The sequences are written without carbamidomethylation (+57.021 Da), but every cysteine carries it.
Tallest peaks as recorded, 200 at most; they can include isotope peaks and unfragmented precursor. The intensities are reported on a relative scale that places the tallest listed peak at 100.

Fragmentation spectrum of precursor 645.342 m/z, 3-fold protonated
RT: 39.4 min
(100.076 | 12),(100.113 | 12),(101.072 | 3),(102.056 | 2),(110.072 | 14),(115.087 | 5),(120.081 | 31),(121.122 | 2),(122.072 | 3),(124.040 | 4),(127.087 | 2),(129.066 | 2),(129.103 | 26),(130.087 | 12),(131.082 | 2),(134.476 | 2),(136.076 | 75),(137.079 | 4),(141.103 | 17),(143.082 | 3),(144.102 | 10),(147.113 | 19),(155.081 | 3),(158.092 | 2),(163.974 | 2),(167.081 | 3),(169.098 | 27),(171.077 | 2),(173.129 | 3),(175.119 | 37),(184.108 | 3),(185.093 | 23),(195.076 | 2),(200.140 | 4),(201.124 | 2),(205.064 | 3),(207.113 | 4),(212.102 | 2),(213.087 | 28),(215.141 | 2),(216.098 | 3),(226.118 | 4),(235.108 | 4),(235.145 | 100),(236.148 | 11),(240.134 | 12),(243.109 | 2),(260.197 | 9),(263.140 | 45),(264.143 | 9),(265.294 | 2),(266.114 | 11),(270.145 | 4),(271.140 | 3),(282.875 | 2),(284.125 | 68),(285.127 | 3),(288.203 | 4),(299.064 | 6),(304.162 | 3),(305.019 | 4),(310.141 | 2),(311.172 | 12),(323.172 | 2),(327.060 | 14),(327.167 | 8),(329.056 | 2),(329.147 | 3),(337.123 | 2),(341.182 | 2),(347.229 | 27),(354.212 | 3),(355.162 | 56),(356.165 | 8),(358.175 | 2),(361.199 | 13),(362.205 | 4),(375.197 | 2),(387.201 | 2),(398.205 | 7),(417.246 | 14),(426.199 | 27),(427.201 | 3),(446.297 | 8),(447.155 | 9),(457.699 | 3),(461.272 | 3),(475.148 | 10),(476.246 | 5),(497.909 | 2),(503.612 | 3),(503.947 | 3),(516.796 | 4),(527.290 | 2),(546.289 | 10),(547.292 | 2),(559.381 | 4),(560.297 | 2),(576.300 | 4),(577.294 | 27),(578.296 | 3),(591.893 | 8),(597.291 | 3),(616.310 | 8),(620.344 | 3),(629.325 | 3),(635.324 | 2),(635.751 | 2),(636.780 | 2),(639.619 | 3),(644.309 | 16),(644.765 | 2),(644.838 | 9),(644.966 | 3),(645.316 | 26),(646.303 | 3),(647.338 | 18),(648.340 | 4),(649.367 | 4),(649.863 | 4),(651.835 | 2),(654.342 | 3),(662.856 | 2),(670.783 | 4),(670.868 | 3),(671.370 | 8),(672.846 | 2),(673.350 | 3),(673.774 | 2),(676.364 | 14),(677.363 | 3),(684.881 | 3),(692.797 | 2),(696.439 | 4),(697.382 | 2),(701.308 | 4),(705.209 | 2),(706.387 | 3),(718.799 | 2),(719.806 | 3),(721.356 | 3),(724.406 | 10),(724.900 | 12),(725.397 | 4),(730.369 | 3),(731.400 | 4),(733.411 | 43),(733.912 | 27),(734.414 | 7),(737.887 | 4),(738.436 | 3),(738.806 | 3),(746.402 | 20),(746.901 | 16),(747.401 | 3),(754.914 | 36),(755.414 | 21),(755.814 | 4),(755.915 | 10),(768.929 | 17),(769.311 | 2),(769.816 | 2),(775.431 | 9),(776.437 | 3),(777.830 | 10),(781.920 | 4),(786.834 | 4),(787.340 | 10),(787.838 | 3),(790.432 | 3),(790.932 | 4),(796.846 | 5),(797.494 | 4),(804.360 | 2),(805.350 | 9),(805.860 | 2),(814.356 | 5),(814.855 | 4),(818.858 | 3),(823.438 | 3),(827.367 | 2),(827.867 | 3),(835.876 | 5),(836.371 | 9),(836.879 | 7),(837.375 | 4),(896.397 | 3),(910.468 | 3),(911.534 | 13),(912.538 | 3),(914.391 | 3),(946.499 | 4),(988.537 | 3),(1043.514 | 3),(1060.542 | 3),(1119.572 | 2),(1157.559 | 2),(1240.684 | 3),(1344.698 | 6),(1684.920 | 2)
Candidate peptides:
1) DPAAAPATGN[Deamidated]RNTHLVSLK (confidence 80%)
2) DPAAAPATGNRN[Deamidated]THLVSLK (confidence 20%)
Protein match: 2-oxoglutarate dehydrogenase-like, mitochondrial (OGDHL, Q9ULD0)
Neutral mass: 1933.004 Da
Fragment annotation (first sequence):
y1 +K	147.113
y2 +L	260.197
y3 +S	347.229
y4 +V	446.297
y5 +L	559.381
y6 +H	696.439
y7 +T	797.494
y8 +N	911.534
y11++ +GN[Deamidated]R	620.344
y12++ +T	670.868
y13++ +A	706.387
y14++ +P	754.914
y15++ +A	790.432
b2 +DP	213.087
b3 +A	284.125
b4 +A	355.162
b5 +A	426.199
y1-H2O	129.103
y1-NH3	130.087
y4-NH3++	215.141
y13-H2O++	697.382
y14-NH3++	746.402
y15-NH3++	781.920
b2-H2O	195.076
b3-H2O	266.114
a2	185.093
a4	327.167
a5	398.205
int. PAA	240.134
int. PAT	270.145
int. PAAA	311.172
int. APAT	341.182
imm H	110.072
b3 M+1	285.127
b4 M+1	356.165
b5 M+1	427.201
y14-NH3++ M+1	746.901
y14-NH3++ M+2	747.401
y14++ M+1	755.414
y14++ M+2	755.915
y15++ M+1	790.932
y8 M+1	912.538

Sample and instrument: The sample originates from Homo sapiens. Conditions of this sample: material: kidney tissue; method: LC-MS/MS, Q Exactive HF. The protein sample was treated with trypsin for digestion. The spectra were recorded with HCD fragmentation.